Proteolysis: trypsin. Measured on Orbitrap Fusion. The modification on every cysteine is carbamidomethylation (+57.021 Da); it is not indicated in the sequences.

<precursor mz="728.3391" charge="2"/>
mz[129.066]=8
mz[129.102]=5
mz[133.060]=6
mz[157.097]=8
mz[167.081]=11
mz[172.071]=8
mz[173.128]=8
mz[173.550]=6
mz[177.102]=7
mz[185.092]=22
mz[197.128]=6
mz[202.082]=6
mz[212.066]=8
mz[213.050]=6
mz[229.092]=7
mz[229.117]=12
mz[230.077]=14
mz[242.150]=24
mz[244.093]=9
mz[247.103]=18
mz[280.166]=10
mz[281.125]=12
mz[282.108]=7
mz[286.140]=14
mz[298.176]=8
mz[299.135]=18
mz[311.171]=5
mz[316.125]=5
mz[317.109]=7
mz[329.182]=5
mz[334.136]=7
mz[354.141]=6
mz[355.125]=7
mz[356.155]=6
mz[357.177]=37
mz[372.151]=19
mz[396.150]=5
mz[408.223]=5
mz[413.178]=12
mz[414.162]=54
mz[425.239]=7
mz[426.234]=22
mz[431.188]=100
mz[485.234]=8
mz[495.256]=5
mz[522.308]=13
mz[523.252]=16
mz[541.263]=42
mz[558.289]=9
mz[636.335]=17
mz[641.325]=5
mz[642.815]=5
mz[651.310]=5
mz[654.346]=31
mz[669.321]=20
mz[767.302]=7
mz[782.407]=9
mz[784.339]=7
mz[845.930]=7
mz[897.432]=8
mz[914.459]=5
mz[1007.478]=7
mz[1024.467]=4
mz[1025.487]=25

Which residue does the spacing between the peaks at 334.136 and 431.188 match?
The spacing comes out at 97.052. That corresponds to proline (P), residue mass 97.053.

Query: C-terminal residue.
Glycine, i.e. G.

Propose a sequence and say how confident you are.
1. AGLDPSIQDQPSNGG, probability 99%

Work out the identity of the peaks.
129.066 = b2; 133.060 = y2; 157.097 = int(PS-CO); 167.081 = int(PS-H2O); 172.071 = int(NG); 185.092 = int(PS); 202.082 = int(SN); 229.092 = y3-H2O; 229.117 = int(LD); 230.077 = y3-NH3; 242.150 = b3; 244.093 = int(QD); 247.103 = y3; 280.166 = int(PSI-H2O); 281.125 = int(PSN-H2O); 286.140 = int(GLD); 298.176 = int(PSI); 299.135 = int(PSN); 316.125 = y4-H2O; 317.109 = y4-NH3; 329.182 = a4; 334.136 = y4; 356.155 = int(PSNG); 357.177 = b4; 372.151 = int(QDQ); 413.178 = y5-H2O; 414.162 = y5-NH3; 426.234 = int(PSIQ); 431.188 = y5; 485.234 = int(IQDQ); 523.252 = b6-H2O; 541.263 = b6; 636.335 = b7-H2O; 654.346 = b7; 669.321 = int(PSIQDQ); 782.407 = b8; 897.432 = b9; 1007.478 = b10-H2O; 1025.487 = b10

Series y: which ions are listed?
y2, y3, y4 and y5.

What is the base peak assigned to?
That's y5 at m/z 431.188, in other words the last 5 residues (PSNGG), charge 1+.

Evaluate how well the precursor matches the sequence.
That is an error of -0.1 ppm, since the calculated m/z is 728.3392.

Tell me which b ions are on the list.
b2, b3, b4, b6, b7, b8, b9 and b10.